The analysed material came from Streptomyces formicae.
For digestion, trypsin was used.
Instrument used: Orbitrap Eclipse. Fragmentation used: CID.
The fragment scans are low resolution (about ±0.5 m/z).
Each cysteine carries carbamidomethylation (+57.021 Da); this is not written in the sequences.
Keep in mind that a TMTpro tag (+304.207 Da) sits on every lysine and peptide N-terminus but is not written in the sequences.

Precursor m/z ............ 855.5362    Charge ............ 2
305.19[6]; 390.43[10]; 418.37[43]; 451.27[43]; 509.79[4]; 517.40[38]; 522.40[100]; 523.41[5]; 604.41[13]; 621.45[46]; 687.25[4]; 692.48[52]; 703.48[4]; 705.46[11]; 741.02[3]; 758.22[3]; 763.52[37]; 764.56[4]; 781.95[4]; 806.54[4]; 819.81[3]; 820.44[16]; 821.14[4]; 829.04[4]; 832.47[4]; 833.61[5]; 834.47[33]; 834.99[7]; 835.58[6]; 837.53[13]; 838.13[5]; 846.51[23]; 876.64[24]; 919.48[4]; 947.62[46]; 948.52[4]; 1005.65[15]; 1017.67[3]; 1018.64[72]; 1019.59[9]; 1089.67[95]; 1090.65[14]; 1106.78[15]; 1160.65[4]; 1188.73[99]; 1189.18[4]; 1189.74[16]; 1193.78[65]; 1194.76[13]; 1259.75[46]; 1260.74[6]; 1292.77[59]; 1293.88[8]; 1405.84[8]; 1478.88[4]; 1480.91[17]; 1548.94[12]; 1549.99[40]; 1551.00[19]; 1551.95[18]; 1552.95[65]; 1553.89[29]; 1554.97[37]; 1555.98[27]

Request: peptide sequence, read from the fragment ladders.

The precursor ion at m/z 855.5362 carries charge 2+, so its neutral mass is 1709.058 Da.

Reading the y ions from the C-terminus, with water plus a proton (19.018) as the start:
y1 451.27: +432.25 = K(+304.21)
y2 522.40: +71.13 = A
y3 621.45: +99.05 = V
y4 692.48: +71.03 = A
y5 763.52: +71.04 = A
y6 876.64: +113.12 = L/I
y7 1005.65: +129.01 = E
y8 1106.78: +101.13 = T
y9 1193.78: +87.00 = S
y10 1292.77: +98.99 = V
From the final y ion to the whole peptide (MH+): 417.30 = L/I with the terminal +304.21

b series | from N-terminus | start H+ (1.007):
b1 418.37: +417.36 = L/I with the terminal +304.21
b2 517.40: +99.03 = V
b3 604.41: +87.01 = S
b4 705.46: +101.05 = T
b5 834.47: +129.01 = E
b6 947.62: +113.15 = L/I
b7 1018.64: +71.02 = A
b8 1089.67: +71.03 = A
b9 1188.73: +99.06 = V
b10 1259.75: +71.02 = A
The whole peptide (MH+ - H2O) lies 432.30 above the last b ion, matching K(+304.21)

Matched peptide: LVSTELAAVAK. Calculated mass: 1709.058 Da. The masses do not tell L from I, so that choice is not read from the ladders.

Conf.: almost certain, 99%
Marked peaks: 451.27 is y1; 522.40 is y2; 621.45 is y3; 692.48 is y4; 763.52 is y5; 876.64 is y6; 1005.65 is y7; 1106.78 is y8; 1193.78 is y9; 1292.77 is y10; 418.37 is b1; 517.40 is b2; 604.41 is b3; 705.46 is b4; 834.47 is b5; 947.62 is b6; 1018.64 is b7; 1089.67 is b8; 1188.73 is b9; 1259.75 is b10; 390.43 is a1; 806.54 is a5; 1160.65 is a9; 846.51 is precursor-H2O++; 523.41 is y2 isotope; 764.56 is y5 isotope; 948.52 is b6 isotope; 1019.59 is b7 isotope; 1090.65 is b8 isotope; 1194.76 is y9 isotope; 1260.74 is b10 isotope; 1293.88 is y10 isotope